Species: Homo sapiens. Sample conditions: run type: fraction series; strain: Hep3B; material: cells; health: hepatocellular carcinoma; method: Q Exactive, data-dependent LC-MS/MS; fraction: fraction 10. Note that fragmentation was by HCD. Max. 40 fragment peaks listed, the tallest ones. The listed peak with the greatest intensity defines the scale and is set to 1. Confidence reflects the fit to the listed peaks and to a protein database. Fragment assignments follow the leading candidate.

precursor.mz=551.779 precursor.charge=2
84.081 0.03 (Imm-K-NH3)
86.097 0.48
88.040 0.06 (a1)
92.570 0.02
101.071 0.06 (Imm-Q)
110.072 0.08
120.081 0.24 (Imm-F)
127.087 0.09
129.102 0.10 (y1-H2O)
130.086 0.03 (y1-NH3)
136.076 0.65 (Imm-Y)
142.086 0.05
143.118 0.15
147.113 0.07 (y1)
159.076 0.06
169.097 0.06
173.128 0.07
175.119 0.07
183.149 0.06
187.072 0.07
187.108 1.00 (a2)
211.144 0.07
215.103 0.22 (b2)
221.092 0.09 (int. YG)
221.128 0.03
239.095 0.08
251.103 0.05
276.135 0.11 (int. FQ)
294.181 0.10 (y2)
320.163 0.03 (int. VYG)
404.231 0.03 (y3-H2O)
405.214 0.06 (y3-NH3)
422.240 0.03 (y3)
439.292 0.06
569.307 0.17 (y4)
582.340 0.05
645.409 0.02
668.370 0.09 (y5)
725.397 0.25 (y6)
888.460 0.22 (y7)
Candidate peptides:
  DVYGVFQFK	highly likely
Formula: C54H75N11O14; Explained intensity: 69%; From protein: Dolichyl-diphosphooligosaccharide--protein glycosyltransferase 48 kDa subunit (DDOST, P39656); Residues: 383-391; Neutral mass: 1101.543 Da